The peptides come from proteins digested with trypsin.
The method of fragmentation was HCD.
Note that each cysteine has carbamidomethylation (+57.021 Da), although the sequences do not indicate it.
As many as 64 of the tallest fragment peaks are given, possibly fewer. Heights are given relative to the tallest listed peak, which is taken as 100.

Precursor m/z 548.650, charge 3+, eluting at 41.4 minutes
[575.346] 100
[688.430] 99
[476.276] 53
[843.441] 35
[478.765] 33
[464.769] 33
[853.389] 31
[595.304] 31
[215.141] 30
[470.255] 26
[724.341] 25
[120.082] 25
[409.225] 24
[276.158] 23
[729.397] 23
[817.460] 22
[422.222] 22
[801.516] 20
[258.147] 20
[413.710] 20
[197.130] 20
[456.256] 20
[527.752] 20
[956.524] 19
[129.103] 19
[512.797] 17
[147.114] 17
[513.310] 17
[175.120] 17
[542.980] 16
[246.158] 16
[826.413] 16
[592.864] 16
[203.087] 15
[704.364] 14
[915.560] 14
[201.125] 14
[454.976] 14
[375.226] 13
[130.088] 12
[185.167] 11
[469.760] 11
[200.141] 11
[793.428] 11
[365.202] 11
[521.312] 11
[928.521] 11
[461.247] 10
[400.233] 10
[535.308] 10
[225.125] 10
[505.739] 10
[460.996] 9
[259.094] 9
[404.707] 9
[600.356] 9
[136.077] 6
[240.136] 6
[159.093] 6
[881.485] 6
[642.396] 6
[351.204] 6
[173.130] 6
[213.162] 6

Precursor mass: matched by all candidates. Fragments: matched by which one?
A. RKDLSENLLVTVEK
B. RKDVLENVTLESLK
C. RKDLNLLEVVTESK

A, which is RKDLSENLLVTVEK.

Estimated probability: 0.99
Marked peaks:
m/z 147.114: y1
m/z 276.158: y2
m/z 375.226: y3
m/z 476.276: y4
m/z 575.346: y5
m/z 688.430: y6
m/z 801.516: y7
m/z 915.560: y8
m/z 400.233: b3
m/z 600.356: b5
m/z 729.397: b6
m/z 365.202: b6 2+
m/z 843.441: b7
m/z 422.222: b7 2+
m/z 956.524: b8
m/z 478.765: b8 2+
m/z 535.308: b9 2+
m/z 129.103: y1-H2O
m/z 130.088: y1-NH3
m/z 258.147: y2-H2O
m/z 826.413: b7-NH3
m/z 413.710: b7-NH3 2+
m/z 469.760: b8-H2O 2+
m/z 470.255: b8-NH3 2+
m/z 542.980: precursor-NH3 3+
m/z 173.130: int. LS-CO
m/z 185.167: int. LV-CO
m/z 201.125: int. LS
m/z 213.162: int. LV